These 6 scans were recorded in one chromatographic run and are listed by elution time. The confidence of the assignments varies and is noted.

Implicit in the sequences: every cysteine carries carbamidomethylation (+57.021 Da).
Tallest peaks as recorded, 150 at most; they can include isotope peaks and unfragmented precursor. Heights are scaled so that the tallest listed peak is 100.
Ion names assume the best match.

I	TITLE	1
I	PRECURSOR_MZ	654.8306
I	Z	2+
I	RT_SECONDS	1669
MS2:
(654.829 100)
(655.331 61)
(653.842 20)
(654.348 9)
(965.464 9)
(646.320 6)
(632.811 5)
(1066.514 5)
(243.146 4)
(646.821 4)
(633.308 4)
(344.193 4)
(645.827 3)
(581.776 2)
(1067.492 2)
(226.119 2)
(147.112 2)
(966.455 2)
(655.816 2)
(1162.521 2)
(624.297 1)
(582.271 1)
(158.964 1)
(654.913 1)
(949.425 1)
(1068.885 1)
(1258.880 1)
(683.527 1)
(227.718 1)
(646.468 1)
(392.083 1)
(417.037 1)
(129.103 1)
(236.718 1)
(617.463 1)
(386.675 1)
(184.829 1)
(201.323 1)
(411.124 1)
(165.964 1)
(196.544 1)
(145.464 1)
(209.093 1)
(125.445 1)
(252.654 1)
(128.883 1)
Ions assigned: y1 147.11, y9 965.46, y10 1066.51, b2 243.15, b3 344.19, b11^2 581.78, y1-H2O 129.10, b2-NH3 226.12, p-H2O^2 645.83, p-NH3^2 646.32, p^2 654.83, p-NH3^2 iso1 646.82, p^2 iso1 655.33
Putative peptide: NKTPAQSGNLEK, carrying a sodium ion in place of a proton (+21.982 Da) at an undetermined site (tentative)
Precursor neutral mass: 1307.647 Da

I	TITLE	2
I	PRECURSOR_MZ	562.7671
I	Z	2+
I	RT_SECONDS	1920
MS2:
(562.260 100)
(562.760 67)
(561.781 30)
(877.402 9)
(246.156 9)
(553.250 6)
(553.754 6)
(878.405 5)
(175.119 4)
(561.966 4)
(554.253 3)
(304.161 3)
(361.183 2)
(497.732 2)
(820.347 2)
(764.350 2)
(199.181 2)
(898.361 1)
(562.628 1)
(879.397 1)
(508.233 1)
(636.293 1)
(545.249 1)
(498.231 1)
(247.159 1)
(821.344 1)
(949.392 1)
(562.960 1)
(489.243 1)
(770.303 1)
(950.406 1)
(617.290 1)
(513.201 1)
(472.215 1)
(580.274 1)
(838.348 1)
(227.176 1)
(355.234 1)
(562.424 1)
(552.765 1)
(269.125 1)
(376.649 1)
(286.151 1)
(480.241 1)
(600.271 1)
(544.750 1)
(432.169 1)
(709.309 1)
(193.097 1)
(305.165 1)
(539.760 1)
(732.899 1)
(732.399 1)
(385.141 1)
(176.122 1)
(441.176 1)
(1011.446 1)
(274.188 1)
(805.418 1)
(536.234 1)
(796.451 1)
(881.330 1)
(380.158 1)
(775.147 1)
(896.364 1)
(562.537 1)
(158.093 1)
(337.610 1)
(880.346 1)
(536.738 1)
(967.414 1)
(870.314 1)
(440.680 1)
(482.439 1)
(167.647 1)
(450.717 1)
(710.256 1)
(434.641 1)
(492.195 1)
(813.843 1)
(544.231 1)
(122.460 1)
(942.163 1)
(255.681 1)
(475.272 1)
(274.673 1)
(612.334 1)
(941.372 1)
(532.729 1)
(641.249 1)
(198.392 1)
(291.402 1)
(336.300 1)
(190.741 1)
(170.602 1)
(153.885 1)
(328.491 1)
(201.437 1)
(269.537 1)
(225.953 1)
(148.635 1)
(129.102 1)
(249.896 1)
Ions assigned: y1 175.12, y2 246.16, y3 361.18, y4 489.24, y6 770.30, y7 898.36, y8 1011.45, b2 227.18, b3 355.23, b4 508.23, b5 636.29, b6 764.35, y1-NH3 158.09, y4-NH3 472.22, y5-NH3 600.27, y6-H2O^2 376.65, y7-H2O 880.35, y7-NH3 881.33, y7-H2O^2 440.68, a2 199.18, a4 480.24, y1 iso1 176.12, y2 iso1 247.16
Putative peptide: LIQEQQDAR plus an aluminium ion in place of three protons (+23.958 Da), site not determined (fairly confident)
Precursor neutral mass: 1123.520 Da

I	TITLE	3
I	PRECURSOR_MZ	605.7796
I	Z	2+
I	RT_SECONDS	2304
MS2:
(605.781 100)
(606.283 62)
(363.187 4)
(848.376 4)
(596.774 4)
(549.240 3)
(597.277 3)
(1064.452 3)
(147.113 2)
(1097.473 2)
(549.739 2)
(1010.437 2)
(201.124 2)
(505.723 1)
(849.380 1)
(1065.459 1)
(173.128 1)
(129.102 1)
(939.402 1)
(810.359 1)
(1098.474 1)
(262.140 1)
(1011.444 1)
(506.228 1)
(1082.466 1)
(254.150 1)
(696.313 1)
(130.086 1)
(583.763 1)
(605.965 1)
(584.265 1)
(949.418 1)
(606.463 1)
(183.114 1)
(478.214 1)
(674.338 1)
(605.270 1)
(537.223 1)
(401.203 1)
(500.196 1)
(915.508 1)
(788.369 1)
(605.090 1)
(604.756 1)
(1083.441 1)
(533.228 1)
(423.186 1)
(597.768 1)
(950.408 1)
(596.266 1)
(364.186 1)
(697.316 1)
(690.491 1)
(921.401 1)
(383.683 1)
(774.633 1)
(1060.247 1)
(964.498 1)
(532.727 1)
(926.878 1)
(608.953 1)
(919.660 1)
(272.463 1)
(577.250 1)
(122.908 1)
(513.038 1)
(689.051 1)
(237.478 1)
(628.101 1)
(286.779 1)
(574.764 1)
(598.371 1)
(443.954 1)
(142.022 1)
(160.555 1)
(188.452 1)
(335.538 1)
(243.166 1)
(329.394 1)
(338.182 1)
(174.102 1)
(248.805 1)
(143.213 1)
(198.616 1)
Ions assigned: y1 147.11, y2 262.14, y3 363.19, y4 478.21, y6 674.34, y8 939.40, y9 1010.44, y9^2 505.72, y10 1097.47, y10^2 549.24, b2 201.12, b4 423.19, b5 537.22, b8 848.38, b9 949.42, b10 1064.45, y1-H2O 129.10, y1-NH3 130.09, b2-H2O 183.11, b3-H2O 254.15, a2 173.13, p-H2O^2 596.77, p^2 605.78, y3 iso1 364.19, y9^2 iso1 506.23, y10^2 iso1 549.74, p-H2O^2 iso1 597.28, p^2 iso1 606.28, b8 iso1 849.38, y9 iso1 1011.44, b10 iso1 1065.46, y10 iso1 1098.47
Putative peptide: LSAENPVDTDK and a sodium ion in place of a proton (+21.982 Da), position not fixed by the fragments (fairly confident)
Precursor neutral mass: 1209.545 Da

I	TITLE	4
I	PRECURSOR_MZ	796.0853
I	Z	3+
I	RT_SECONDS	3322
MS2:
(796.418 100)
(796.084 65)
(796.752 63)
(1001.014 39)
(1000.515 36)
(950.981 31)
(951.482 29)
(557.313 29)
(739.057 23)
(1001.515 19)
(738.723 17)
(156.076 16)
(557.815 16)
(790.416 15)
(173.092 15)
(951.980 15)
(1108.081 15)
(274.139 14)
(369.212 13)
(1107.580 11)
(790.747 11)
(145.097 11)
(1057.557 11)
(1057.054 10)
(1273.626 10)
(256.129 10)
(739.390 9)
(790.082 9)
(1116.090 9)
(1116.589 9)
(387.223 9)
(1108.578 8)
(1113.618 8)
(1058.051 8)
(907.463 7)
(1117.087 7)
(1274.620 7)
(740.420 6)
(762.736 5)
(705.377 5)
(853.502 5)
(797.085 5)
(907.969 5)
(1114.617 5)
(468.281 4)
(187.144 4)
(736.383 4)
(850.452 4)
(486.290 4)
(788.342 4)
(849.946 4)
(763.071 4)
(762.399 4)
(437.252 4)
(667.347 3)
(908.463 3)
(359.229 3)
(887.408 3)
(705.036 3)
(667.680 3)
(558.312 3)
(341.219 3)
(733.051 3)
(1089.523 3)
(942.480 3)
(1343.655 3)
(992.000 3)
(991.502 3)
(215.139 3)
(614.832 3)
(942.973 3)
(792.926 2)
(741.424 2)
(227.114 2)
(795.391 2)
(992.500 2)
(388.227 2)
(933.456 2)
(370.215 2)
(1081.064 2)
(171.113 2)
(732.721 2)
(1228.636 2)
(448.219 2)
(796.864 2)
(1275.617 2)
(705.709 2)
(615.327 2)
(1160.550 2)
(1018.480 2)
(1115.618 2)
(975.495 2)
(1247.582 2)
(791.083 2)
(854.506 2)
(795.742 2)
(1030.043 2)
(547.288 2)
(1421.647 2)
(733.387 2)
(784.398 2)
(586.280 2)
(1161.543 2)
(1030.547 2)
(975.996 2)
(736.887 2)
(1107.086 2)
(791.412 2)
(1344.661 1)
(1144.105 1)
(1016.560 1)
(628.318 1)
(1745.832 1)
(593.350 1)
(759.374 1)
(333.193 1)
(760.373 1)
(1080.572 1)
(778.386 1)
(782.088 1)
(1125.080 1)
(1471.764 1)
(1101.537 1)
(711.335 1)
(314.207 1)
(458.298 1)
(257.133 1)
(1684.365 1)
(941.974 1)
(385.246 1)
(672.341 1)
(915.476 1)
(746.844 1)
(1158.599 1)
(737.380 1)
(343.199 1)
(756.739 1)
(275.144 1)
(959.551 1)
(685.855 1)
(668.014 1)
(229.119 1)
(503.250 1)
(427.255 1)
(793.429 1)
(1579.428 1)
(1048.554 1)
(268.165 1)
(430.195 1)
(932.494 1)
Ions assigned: y1 156.08, y2 227.11, y4 437.25, y5 593.35, y6 740.42, y7 853.50, y7^2 427.26, y8 1016.56, y9 1113.62, y9^2 557.31, y10 1228.64, y10^2 614.83, y11^2 672.34, y12 1471.76, y12^2 736.38, y13^2 792.93, y14^2 849.95, y15^2 907.46, y16^2 950.98, y17^2 1000.52, y18^2 1057.05, y18^3 705.04, y19^2 1107.58, y19^3 738.72, y20^3 762.40, b2 173.09, b3 274.14, b4 387.22, b5 486.29, b9 915.48, b11 1158.60, b12 1273.63, b17^2 975.50, b19^2 1080.57, b20^2 1116.09, y16-H2O^2 941.97, y17-H2O^2 991.50, y18-NH3^2 1048.55, b3-H2O 256.13, b4-H2O 369.21, b5-H2O 468.28, b12-H2O^2 628.32, b20-H2O^2 1107.09, a2 145.10, a4 359.23, a5 458.30, p-H2O^3 790.08, p-NH3^3 790.42, p^3 796.08, TI-CO internal 187.14, TI internal 215.14, TIV internal 314.21, ATIV internal 385.25, SDNL internal 430.20, b3-H2O iso1 257.13, b3 iso1 275.14, b4-H2O iso1 370.22, b4 iso1 388.23, y9^2 iso1 557.82, y9^2 iso2 558.31, y18^3 iso1 705.38, y18^3 iso2 705.71, y12^2 iso1 736.89, y19^3 iso1 739.06, y19^3 iso2 739.39, y6 iso1 741.42, y20^3 iso1 762.74, y20^3 iso2 763.07, p-NH3^3 iso1 790.75, p-NH3^3 iso2 791.08, p-NH3^3 iso3 791.41, y13^2 iso1 793.43, p^3 iso1 796.42, p^3 iso2 796.75, p^3 iso3 797.09, y14^2 iso1 850.45, y7 iso1 854.51, y15^2 iso1 907.97, y15^2 iso2 908.46, y16^2 iso1 951.48, y16^2 iso2 951.98, b17^2 iso1 976.00, y17-H2O^2 iso1 992.00, y17-H2O^2 iso2 992.50, y17^2 iso1 1001.01, y17^2 iso2 1001.52, y18^2 iso1 1057.56, y18^2 iso2 1058.05, y19^2 iso1 1108.08, y19^2 iso2 1108.58, y9 iso1 1114.62, y9 iso2 1115.62, b20^2 iso1 1116.59, b20^2 iso2 1117.09, b12 iso1 1274.62, b12 iso2 1275.62
Putative peptide: TATIVSDNLKDDPYIFRPIAH (confident)
Modified residues: none; Calculated mass: 2385.2329 Da; Precursor neutral mass: 2385.234 Da

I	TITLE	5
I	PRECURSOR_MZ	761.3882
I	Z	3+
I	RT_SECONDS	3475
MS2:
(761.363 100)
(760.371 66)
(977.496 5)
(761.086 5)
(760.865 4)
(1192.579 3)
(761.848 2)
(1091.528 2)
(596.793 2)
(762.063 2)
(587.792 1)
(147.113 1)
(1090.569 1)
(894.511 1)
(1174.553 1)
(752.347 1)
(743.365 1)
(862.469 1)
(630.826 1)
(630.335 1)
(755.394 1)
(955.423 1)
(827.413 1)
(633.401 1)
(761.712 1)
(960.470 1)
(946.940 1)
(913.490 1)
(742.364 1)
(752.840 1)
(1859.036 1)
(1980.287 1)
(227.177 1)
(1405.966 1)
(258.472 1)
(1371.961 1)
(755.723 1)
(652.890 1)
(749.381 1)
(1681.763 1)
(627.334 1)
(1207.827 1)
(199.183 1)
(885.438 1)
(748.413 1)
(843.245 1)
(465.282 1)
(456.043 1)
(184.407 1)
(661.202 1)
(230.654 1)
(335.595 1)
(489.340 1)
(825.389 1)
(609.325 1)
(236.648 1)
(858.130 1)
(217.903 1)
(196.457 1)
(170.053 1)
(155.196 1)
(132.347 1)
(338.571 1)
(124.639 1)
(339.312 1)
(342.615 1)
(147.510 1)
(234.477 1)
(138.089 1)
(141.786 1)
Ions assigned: y1 147.11, y5 633.40, y6 748.41, y7 862.47, y9 1090.57, b2 227.18, b4 465.28, b9 977.50, b10 1091.53, b11 1192.58, b11^2 596.79, b15^2 825.39, b17^2 955.42, b9-NH3 960.47, b11-H2O 1174.55, b11-H2O^2 587.79, b17-NH3^2 946.94, a2 199.18, p-H2O^3 755.39, p-H2O^3 iso1 755.72
Putative peptide: IITHPN(-17.03)FNGNTLDNDIM(+15.99)LIK (doubtful) / IITHPNFNGN(-17.03)TLDNDIM(+15.99)LIK (doubtful) / IITHPNFN(-17.03)GNTLDNDIM(+15.99)LIK (doubtful)
Precursor neutral mass: 2281.143 Da

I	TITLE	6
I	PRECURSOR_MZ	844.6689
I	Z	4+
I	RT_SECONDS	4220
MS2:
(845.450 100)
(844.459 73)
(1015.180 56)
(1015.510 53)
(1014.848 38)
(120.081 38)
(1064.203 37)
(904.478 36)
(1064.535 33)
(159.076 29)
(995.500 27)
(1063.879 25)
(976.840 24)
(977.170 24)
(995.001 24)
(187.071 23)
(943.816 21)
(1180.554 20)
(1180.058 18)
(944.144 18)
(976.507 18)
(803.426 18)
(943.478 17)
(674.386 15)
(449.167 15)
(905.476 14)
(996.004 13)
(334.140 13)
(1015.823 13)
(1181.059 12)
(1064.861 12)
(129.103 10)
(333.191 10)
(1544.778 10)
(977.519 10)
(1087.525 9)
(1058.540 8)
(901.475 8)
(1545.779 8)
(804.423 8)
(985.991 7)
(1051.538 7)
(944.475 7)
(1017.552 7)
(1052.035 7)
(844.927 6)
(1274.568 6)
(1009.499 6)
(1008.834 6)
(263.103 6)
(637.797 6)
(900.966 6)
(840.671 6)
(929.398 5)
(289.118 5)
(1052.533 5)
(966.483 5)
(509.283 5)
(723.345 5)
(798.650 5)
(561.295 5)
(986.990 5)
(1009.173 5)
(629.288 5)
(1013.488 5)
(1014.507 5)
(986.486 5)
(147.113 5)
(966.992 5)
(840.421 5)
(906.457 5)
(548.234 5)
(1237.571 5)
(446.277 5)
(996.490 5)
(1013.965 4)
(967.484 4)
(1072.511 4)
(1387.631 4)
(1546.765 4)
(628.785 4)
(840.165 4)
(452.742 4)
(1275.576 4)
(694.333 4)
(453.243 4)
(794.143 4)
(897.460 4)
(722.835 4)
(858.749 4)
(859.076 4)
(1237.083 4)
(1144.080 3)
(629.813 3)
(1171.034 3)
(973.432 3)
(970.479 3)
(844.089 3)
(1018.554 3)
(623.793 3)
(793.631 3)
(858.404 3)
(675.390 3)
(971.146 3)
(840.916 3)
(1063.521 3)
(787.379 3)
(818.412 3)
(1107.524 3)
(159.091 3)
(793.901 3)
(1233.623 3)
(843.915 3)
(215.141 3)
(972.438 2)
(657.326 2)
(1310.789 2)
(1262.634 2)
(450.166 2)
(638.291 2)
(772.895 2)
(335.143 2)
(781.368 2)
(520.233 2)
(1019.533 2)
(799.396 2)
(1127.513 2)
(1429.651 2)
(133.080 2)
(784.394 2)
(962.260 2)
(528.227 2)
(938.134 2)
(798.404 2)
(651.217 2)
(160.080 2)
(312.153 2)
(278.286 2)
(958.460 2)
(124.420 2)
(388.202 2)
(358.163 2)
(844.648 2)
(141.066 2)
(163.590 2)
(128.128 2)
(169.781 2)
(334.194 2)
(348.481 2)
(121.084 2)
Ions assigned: y1 147.11, y2 333.19, y3 446.28, y4 561.30, y5 674.39, y6 803.43, y7 904.48, y7^2 452.74, y8 1017.55, y8^2 509.28, y10 1233.62, y13 1544.78, y13^2 772.90, y16^2 900.97, y17^2 966.48, y18^2 995.00, y19^2 1051.54, y25^3 943.48, y26^3 976.51, y27^3 1014.85, y28^3 1063.88, y29^3 1087.53, b2 187.07, b3 334.14, b4 449.17, b5 548.23, b8 929.40, b10 1127.51, b11 1274.57, b11^2 637.80, b12^2 694.33, b13^2 722.84, b19^2 1014.51, b22^2 1180.06, b24^3 858.40, y1-H2O 129.10, y18-H2O^2 985.99, b11-H2O^2 628.79, b11-NH3^2 629.29, b20-NH3^2 1063.52, b22-H2O^2 1171.03, a2 159.08, p-H2O^4 840.17, p-NH3^4 840.42, LT internal 215.14, FD internal 263.10, PVD internal 312.15, ELD internal 358.16, MGAK internal 388.20, PVDSE internal 528.23, imm F 120.08, imm W 159.09, imm F iso1 121.08, a2 iso1 160.08, y2 iso1 334.19, b3 iso1 335.14, b4 iso1 450.17, y7^2 iso1 453.24, y5 iso1 675.39, y6 iso1 804.42, p-NH3^4 iso1 840.67, p-NH3^4 iso2 840.92, y16^2 iso1 901.48, y7 iso1 905.48, y25^3 iso1 943.82, y25^3 iso2 944.14, y25^3 iso3 944.48, y17^2 iso1 966.99, y26^3 iso1 976.84, y26^3 iso2 977.17, y18-H2O^2 iso1 986.49, y18-H2O^2 iso2 986.99, y18^2 iso1 995.50, y18^2 iso2 996.00, y27^3 iso1 1015.18, y27^3 iso2 1015.51, y8 iso1 1018.55, y19^2 iso1 1052.04, y19^2 iso2 1052.53, b22^2 iso1 1180.55, b22^2 iso2 1181.06, b11 iso1 1275.58, y13 iso1 1545.78
Putative peptide: DAFDVN(-17.03)QRPTFLGMGAKPVDSELTELDIWK (tentative) / DAFDVNQ(-17.03)RPTFLGMGAKPVDSELTELDIWK (doubtful)
Precursor neutral mass: 3374.646 Da

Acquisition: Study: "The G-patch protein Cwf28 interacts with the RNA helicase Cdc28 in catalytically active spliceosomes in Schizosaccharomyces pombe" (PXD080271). Derived from Schizosaccharomyces pombe. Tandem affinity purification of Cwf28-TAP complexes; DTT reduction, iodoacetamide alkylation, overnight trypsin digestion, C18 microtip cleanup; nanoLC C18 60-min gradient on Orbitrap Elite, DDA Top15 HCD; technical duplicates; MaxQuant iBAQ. The enzyme used for digestion was trypsin. Fragmentation was carried out by HCD, with LTQ Orbitrap Elite as the instrument.